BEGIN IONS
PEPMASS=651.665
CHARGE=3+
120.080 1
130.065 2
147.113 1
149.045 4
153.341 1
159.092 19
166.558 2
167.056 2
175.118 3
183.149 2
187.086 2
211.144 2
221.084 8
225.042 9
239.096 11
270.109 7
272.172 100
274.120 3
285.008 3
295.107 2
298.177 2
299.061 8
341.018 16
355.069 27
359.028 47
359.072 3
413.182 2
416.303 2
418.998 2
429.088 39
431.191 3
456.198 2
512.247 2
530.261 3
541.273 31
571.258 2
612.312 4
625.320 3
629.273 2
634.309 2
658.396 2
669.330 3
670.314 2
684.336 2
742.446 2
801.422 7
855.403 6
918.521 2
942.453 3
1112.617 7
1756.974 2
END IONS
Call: ISASNAVSAPLSWQPGDPR
Reliability: 90%
Modified residues: none; Monoisotopic mass: 1951.9752 Da; Share of listed intensity explained: 46%; Backbone bonds with an ion: 8 of 18; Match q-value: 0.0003; Precursor neutral mass: 1951.973 Da
Ion assignments: 175.118 (y1), 272.172 (y2), 541.273 (y5), 669.330 (y6), 855.403 (y7), 942.453 (y8), 612.312 (y11++), 801.422 (b9), 625.320 (b7-H2O), 183.149 (PL-CO internal), 211.144 (PL internal), 270.109 (PGD internal), 274.120 (SW internal), 298.177 (PLS internal), 159.092 (imm. W)

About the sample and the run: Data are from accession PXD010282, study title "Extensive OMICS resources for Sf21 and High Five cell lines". The study's record names Spodoptera frugiperda and Trichoplusia ni. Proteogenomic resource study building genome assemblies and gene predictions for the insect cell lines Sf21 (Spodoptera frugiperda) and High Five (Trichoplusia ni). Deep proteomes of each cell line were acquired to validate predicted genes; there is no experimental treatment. Sample details: strain: High Five; material: cells; extract: tryptic peptides, high pH reversed-phase prefractionated; method: MaxQuant Andromeda peak list, HCD FTMS. Enzyme used for proteolysis: trypsin. Note that fragments of known charge are reported as if singly charged.